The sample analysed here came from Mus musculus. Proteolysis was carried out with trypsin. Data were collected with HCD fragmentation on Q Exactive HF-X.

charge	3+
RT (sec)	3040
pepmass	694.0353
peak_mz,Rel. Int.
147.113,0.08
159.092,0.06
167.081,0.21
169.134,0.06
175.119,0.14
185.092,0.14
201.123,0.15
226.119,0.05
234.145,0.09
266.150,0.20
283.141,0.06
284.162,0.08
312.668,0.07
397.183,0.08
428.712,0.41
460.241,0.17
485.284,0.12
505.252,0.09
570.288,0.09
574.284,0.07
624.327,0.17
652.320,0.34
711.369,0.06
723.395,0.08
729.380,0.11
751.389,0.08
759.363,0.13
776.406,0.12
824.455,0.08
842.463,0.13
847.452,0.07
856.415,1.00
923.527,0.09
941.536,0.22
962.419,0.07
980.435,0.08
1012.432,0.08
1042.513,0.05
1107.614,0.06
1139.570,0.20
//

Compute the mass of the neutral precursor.
First m/z − 1.00728, then × 3: 2079.084 Da.

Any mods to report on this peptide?
No reportable modification.

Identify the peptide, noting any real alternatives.
EKETQLLVPSVPGQNPESK
Probability: 99%
Runners-up: n/a

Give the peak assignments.
147.113	y1
185.092	b3-H2O²⁺
234.145	y2
266.150	internal VPS-H2O
283.141	internal PGQ
284.162	internal VPS
397.183	internal PGQN
428.712	y8²⁺
460.241	y4
570.288	y11²⁺
574.284	y5
711.369	b6-H2O
729.380	b6
759.363	y7
824.455	b7-H2O
842.463	b7
847.452	y16²⁺
856.415	y8
923.527	b8-H2O
941.536	b8
1042.513	y10
1107.614	b10-H2O
1139.570	y11

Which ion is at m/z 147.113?
m/z 147.113: y1, the last residue (K), charge 1+.

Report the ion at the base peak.
At m/z 856.415 the ion is y8, which denotes the last 8 residues (PGQNPESK), charge 1+.

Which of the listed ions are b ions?
b6, b7 and b8.

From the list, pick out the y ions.
y1, y2, y4, y5, y7, y8, y10, y11 and y16.